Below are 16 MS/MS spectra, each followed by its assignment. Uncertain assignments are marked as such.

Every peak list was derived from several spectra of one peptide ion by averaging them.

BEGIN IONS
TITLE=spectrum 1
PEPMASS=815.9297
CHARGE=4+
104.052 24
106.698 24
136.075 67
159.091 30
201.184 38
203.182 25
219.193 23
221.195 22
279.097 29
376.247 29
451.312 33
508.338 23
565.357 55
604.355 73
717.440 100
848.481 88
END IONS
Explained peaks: [(451.312, "y1 +K(+304.21)"), (508.338, "y2 +G"), (565.357, "y3 +G"), (376.247, "b1 +(+304.21)-A"), (604.355, "b3 +ID"), (717.440, "b4 +L"), (848.481, "b5 +M"), (279.097, "int(YD)"), (104.052, "immonium M"), (136.075, "immonium Y")]
Sequences that fit: {"(+304.21)-AIDLMYDAALVSSGFTPDNPAELGGK(+304.21)": "very likely, 90%"}
Calculated mass: 3259.6896 Da | Protein match: Heat shock protein 90-6, mitochondrial (HSP90-6, F4JFN3) | Location: 726-751 | Protein's organism: Arabidopsis thaliana

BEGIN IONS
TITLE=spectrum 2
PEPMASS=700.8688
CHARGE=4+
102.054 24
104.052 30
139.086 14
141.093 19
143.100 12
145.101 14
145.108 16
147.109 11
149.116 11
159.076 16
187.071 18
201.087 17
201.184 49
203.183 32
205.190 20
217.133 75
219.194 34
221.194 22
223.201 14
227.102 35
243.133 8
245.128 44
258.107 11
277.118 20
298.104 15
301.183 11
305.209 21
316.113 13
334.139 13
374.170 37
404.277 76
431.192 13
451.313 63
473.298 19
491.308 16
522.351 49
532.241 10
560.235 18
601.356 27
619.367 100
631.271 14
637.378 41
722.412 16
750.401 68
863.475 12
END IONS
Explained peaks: [(451.313, "y1 +K(+304.21)"), (522.351, "y2 +A"), (637.378, "y3 +D"), (404.277, "b1 +(+304.21)-V"), (491.308, "b2 +S"), (619.367, "b3 +Q"), (750.401, "b4 +M"), (863.475, "b5 +I"), (473.298, "b2-H2O"), (601.356, "b3-H2O"), (722.412, "a4"), (159.076, "int(DA-CO)"), (187.071, "int(DA)"), (201.087, "int(AE)"), (217.133, "int(MI-CO)"), (227.102, "int(EP)"), (243.133, "int(IE)"), (245.128, "int(MI)"), (258.107, "int(GEA)"), (277.118, "int(FE)"), (298.104, "int(EDA-H2O)"), (316.113, "int(EDA)"), (334.139, "int(FEG)"), (374.170, "int(MIE)"), (431.192, "int(PFEG)"), (560.235, "int(PFEGE)"), (631.271, "int(PFEGEA)"), (102.054, "immonium E"), (104.052, "immonium M"), (305.209, "intact tag")]
Sequences that fit: {"(+304.21)-VSQMIEDAEPFEGEALLDAK(+304.21)": "very likely, 90%"}
Calculated mass: 2799.4462 Da

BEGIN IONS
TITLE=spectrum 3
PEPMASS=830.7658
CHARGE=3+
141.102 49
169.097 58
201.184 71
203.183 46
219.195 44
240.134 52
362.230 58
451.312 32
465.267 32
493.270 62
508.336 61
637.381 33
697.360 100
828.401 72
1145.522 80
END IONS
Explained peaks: [(451.312, "y1 +K(+304.21)"), (508.336, "y2 +G"), (637.381, "y3 +E"), (362.230, "b1 +(+304.21)-G"), (493.270, "b2 +M"), (697.360, "b4 +FG"), (828.401, "b5 +M"), (1145.522, "b8 +TTD"), (465.267, "a2"), (141.102, "int(PA-CO)"), (169.097, "int(PA)"), (240.134, "int(PAA)")]
Sequences that fit: {"(+304.21)-GMFGMTTDPAAVQELEGK(+304.21)": "very likely, 90%"}
Calculated mass: 2489.2756 Da | Protein match: Glutathione S-transferase F8, chloroplastic (GSTF8, Q96266) | Location: 172-189 | Protein's organism: Arabidopsis thaliana

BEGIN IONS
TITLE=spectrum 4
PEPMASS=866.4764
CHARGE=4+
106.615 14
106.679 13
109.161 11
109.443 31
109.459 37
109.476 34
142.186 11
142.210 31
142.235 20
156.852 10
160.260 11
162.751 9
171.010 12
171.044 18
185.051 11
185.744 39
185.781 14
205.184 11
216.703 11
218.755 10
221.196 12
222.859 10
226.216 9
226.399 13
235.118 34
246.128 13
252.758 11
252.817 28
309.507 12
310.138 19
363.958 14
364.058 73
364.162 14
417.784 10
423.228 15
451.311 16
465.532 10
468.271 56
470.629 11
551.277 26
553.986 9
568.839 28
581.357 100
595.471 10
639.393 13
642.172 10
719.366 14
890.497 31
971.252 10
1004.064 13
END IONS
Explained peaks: [(451.311, "y1 +K(+304.21)"), (639.393, "y3 +TS"), (468.271, "b1 +(+304.21)-Y"), (581.357, "b2 +L"), (890.497, "b5 +PPD"), (310.138, "int(PPD)"), (364.162, "int(PHE)"), (551.277, "int(PPDLQ)"), (719.366, "int(PHEILE)")]
Sequences that fit: {"(+304.21)-YLPPDLQVC(+57.02)LVSATLPHEILEMTSK(+304.21)": "toss-up, 60%"}

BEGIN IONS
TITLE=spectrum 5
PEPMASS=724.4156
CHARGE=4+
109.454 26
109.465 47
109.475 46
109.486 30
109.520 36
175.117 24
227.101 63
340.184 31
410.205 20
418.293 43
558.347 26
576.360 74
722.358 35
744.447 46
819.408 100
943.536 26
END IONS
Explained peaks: [(175.117, "y1 +R"), (722.358, "y7"), (819.408, "y8 +P"), (410.205, "y8^2"), (418.293, "b1 +(+304.21)-I"), (576.360, "b3 +SA"), (744.447, "b5 +PA"), (943.536, "b7 +AQ"), (558.347, "b3-H2O"), (227.101, "int(PE)"), (340.184, "int(LPE)")]
Sequences that fit: {"(+304.21)-ISAPAAQLGLPELQLGVIPGFGGTQR": "very likely, 90%"}
Calculated mass: 2893.6332 Da | Protein match: Peroxisomal fatty acid beta-oxidation multifunctional protein MFP2 (MFP2, Q9ZPI5) | Location: 128-153 | Protein's organism: Arabidopsis thaliana

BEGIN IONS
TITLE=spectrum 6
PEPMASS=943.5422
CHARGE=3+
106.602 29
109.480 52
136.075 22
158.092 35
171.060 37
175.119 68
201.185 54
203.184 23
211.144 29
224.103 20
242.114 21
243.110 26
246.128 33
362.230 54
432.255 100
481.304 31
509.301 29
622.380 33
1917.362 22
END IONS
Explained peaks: [(175.119, "y1 +R"), (432.255, "y4 +VSA"), (362.230, "b1 +(+304.21)-G"), (509.301, "b2 +F"), (622.380, "b3 +L"), (158.092, "y1-NH3"), (481.304, "a2"), (211.144, "int(PL)"), (224.103, "int(PGS-H2O)"), (242.114, "int(PGS)"), (243.110, "int(NQ)")]
Sequences that fit: {"(+304.21)-GFLVNQLRPLLPGSVC(+57.02)LLDVSAR": "toss-up, 60%"}

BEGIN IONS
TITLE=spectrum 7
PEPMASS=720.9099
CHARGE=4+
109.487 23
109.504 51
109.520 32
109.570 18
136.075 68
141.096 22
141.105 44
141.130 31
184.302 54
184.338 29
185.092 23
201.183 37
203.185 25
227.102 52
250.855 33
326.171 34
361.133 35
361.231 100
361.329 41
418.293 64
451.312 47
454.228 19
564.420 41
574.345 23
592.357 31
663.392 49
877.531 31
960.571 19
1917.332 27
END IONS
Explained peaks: [(451.312, "y1 +K(+304.21)"), (877.531, "y5"), (418.293, "b1 +(+304.21)-L"), (592.357, "b3 +SS"), (663.392, "b4 +A"), (960.571, "b7 +PSL"), (574.345, "b3-H2O"), (326.171, "int(PEV)"), (454.228, "int(PEVQ)"), (136.075, "immonium Y")]
Sequences that fit: {"(+304.21)-LSSAPSLPEVQLSQYVPSLEK(+304.21)": "very likely, 90%"}
Calculated mass: 2879.6105 Da | Protein match: Eukaryotic translation initiation factor 3 subunit A (TIF3A1, Q9LD55) | Location: 428-448 | Protein's organism: Arabidopsis thaliana

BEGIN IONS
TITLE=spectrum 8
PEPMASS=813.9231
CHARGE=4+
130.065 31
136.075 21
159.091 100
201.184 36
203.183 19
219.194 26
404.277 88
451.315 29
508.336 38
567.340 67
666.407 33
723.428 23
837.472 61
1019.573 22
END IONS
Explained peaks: [(451.315, "y1 +K(+304.21)"), (508.336, "y2 +G"), (404.277, "b1 +(+304.21)-V"), (567.340, "b2 +Y"), (666.407, "b3 +V"), (723.428, "b4 +G"), (837.472, "b5 +N"), (1019.573, "b7-H2O"), (136.075, "immonium Y"), (159.091, "immonium W")]
Sequences that fit: {"(+304.21)-VYVGNLSWGVDDMALESLFSEQGK(+304.21)": "very likely, 90%"}
Calculated mass: 3251.6634 Da | Protein match: RNA-binding protein CP29B, chloroplastic (CP29B, Q9ZUU4) | Location: 206-229 | Protein's organism: Arabidopsis thaliana

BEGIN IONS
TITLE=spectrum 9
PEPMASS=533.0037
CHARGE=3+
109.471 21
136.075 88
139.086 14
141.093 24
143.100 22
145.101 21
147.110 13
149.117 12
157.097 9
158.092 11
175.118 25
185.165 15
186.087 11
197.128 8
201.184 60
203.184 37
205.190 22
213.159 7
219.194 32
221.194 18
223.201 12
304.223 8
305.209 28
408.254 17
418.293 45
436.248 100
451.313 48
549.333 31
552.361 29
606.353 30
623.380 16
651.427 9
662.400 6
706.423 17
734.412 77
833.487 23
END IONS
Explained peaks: [(451.313, "y1 +K(+304.21)"), (552.361, "y2 +T"), (651.427, "y3 +V"), (436.248, "b1 +(+304.21)-M"), (549.333, "b2 +L"), (606.353, "b3 +G"), (734.412, "b4 +Q"), (833.487, "b5 +V"), (408.254, "a1"), (706.423, "a4"), (305.209, "intact tag")]
Sequences that fit: {"(+304.21)-MLGQVLVTK(+304.21)": "near certain, 99%"}
Calculated mass: 1595.9894 Da | Protein match: Succinate--CoA ligase [ADP-forming] subunit beta, mitochondrial (At2g20420, O82662) | Location: 110-118 | Protein's organism: Arabidopsis thaliana

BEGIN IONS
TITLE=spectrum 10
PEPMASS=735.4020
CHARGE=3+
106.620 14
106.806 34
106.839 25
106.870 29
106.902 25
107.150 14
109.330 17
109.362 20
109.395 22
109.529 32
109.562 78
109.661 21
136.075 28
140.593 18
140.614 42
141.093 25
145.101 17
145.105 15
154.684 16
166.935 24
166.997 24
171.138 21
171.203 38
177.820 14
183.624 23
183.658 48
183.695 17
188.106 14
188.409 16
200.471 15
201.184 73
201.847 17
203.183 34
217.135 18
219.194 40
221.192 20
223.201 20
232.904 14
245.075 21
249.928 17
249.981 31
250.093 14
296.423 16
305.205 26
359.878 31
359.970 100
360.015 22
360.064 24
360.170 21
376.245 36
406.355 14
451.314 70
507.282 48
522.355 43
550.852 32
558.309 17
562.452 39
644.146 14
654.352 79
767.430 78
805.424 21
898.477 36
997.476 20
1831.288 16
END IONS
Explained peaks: [(451.314, "y1 +K(+304.21)"), (522.355, "y2 +A"), (376.245, "b1 +(+304.21)-A"), (507.282, "b2 +M"), (654.352, "b3 +F"), (767.430, "b4 +L"), (898.477, "b5 +M"), (305.205, "intact tag")]
Sequences that fit: {"(+304.21)-AMFLMIDVDENVAK(+304.21)": "near certain, 99%"}
Calculated mass: 2203.1842 Da | Protein match: Large ribosomal subunit protein uL4c (RPL4, O50061) | Location: 207-220 | Protein's organism: Arabidopsis thaliana

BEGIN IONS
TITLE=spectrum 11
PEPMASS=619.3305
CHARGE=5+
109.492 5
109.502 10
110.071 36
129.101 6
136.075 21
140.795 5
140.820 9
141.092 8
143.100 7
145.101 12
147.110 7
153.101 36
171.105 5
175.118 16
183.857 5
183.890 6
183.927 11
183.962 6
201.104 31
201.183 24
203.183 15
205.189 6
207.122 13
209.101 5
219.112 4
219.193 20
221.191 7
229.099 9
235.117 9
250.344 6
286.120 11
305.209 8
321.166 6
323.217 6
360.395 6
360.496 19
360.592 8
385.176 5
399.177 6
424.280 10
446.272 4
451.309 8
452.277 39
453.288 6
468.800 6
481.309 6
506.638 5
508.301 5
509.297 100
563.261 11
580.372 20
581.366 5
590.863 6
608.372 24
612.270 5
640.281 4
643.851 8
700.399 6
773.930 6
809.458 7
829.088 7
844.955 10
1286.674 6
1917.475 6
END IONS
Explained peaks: [(175.118, "y1 +R"), (1286.674, "y8"), (643.851, "y8^2"), (700.399, "y9^2 +L"), (773.930, "y10^2 +F"), (809.458, "y11^2 +A"), (844.955, "y12^2 +A"), (829.088, "y20^3"), (452.277, "b1 +(+304.21)-F"), (509.297, "b2 +G"), (608.372, "b3 +V"), (424.280, "a1"), (481.309, "a2"), (580.372, "a3"), (201.104, "int(PM-CO)"), (207.122, "int(PH-CO)"), (209.101, "int(HA)"), (219.112, "int(AF)"), (229.099, "int(PM)"), (235.117, "int(PH)"), (286.120, "int(PMG)"), (110.071, "immonium H"), (136.075, "immonium Y"), (305.209, "intact tag"), (453.288, "b1+i"), (581.366, "a3+i")]
Sequences that fit: {"(+304.21)-FGVPMGYGGPHAAFLATSQEYK(+304.21)R": "very likely, 90%"}
Calculated mass: 3091.6163 Da

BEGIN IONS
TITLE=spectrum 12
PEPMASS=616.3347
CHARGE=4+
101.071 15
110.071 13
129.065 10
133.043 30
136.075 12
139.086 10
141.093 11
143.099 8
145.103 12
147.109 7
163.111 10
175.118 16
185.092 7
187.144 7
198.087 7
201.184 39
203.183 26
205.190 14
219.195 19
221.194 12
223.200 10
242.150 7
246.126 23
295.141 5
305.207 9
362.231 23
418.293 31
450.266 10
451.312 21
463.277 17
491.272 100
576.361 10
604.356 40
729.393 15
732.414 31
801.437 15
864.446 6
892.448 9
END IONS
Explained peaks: [(451.312, "y1 +K(+304.21)"), (450.266, "y4^2 +EYR"), (729.393, "y10^2"), (362.231, "b1 +(+304.21)-G"), (491.272, "b2 +E"), (604.356, "b3 +L"), (732.414, "b4 +Q"), (892.448, "b5 +C(+57.02)"), (463.277, "a2"), (576.361, "a3"), (864.446, "a5"), (129.065, "int(GA)"), (242.150, "int(LQ)"), (101.071, "immonium Q"), (133.043, "immonium C(cam)"), (136.075, "immonium Y"), (305.207, "intact tag")]
Sequences that fit: {"(+304.21)-GELQC(+57.02)IGATTIDEYRK(+304.21)": "toss-up, 50%", "(+304.21)-GELQC(+57.02)IGATTLDEYRK(+304.21)": "toss-up, 50%"}
Mass alone cannot separate the I and L versions.

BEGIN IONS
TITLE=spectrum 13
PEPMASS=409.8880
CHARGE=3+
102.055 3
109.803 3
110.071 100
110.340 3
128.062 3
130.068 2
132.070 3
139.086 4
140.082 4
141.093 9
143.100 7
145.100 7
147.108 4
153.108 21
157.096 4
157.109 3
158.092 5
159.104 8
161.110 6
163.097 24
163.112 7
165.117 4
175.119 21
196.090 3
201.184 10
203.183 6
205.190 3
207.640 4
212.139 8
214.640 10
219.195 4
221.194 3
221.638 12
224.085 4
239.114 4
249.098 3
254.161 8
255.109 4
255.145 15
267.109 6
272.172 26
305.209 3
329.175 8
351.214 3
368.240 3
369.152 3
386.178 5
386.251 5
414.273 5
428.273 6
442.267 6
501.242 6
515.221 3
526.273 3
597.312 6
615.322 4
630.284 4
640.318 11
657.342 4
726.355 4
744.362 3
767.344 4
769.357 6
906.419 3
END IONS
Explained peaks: [(175.119, "y1 +R"), (272.172, "y2 +P"), (428.273, "y3 +R"), (214.640, "y3^2"), (657.342, "y6 +GGD"), (329.175, "y6^2"), (442.267, "b1 +(+304.21)-H"), (221.638, "b1^2"), (157.109, "y1-H2O"), (158.092, "y1-NH3"), (254.161, "y2-H2O"), (255.145, "y2-NH3"), (526.273, "y4-NH3"), (640.318, "y6-NH3"), (769.357, "y7-NH3"), (414.273, "a1"), (386.178, "int(GGDR)"), (102.055, "immonium E"), (110.071, "immonium H"), (305.209, "intact tag")]
Sequences that fit: {"(+304.21)-HEGGDRPR": "near certain, 99%"}
Calculated mass: 1226.6423 Da | Protein match: Small ribosomal subunit protein eS10x (RPS10C, Q9LTF2) | Location: 115-122 | Protein's organism: Arabidopsis thaliana

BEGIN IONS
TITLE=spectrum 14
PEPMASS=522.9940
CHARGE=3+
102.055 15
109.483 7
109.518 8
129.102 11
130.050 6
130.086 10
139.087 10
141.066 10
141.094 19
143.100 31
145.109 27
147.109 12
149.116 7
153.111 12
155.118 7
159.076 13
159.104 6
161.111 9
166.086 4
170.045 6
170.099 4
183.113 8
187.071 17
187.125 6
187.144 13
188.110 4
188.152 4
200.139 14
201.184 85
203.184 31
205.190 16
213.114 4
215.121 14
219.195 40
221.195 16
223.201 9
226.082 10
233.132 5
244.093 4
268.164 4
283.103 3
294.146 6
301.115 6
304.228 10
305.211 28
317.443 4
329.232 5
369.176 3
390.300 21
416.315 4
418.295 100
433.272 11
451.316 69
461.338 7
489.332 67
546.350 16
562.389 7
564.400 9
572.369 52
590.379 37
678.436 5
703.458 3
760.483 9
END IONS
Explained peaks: [(451.316, "y1 +K(+304.21)"), (564.400, "y2 +I"), (678.436, "y3 +N"), (418.295, "b1 +(+304.21)-I"), (489.332, "b2 +A"), (590.379, "b3 +T"), (703.458, "b4 +I"), (760.483, "b5 +G"), (572.369, "b3-H2O"), (390.300, "a1"), (461.338, "a2"), (562.389, "a3"), (283.103, "int(GEN-H2O)"), (301.115, "int(GEN)"), (102.055, "immonium E"), (305.211, "intact tag")]
Sequences that fit: {"(+304.21)-IATIGENIK(+304.21)": "near certain, 99%"}
Calculated mass: 1565.9602 Da | Protein match: Polyprotein of EF-Ts, chloroplastic (PETs, Q9SZD6) | Location: 694-702 | Protein's organism: Arabidopsis thaliana

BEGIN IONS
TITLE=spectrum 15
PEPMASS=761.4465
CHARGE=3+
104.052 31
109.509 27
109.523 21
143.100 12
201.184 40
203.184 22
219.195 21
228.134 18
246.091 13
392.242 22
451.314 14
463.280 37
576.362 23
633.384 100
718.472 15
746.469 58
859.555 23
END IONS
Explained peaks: [(451.314, "y1 +K(+304.21)"), (392.242, "b1 +(+304.21)-S"), (463.280, "b2 +A"), (576.362, "b3 +I"), (633.384, "b4 +G"), (746.469, "b5 +I"), (859.555, "b6 +L"), (718.472, "a5"), (228.134, "int(NL)"), (246.091, "int(MN)"), (104.052, "immonium M")]
Sequences that fit: {"(+304.21)-SAIGILMNLGLIDESK(+304.21)": "very likely, 90%"}
Calculated mass: 2281.3177 Da | Protein match: Methylenetetrahydrofolate reductase (NADH) 1 (MTHFR1, Q9SE60) | Location: 292-307 | Protein's organism: Arabidopsis thaliana

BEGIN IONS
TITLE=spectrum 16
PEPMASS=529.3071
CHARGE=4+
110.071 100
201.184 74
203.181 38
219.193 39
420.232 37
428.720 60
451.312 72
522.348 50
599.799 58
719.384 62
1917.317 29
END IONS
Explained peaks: [(451.312, "y1 +K(+304.21)"), (522.348, "y2 +A"), (420.232, "b1 +(+304.21)-N(+0.98)"), (719.384, "b4 +GEI"), (428.720, "b5^2 +H"), (599.799, "b8^2 +LND"), (110.071, "immonium H")]
Sequences that fit: {"(+304.21)-N(+0.98)GEIHLNDPLAIAK(+304.21)": "very likely, 90%"}
Calculated mass: 2113.1993 Da | Protein match: Glutamate synthase 1 [NADH], chloroplastic (GLT1, Q9LV03) | Location: 943-956 | Protein's organism: Arabidopsis thaliana

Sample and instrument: Species: Arabidopsis thaliana. Precursors were fragmented using HCD.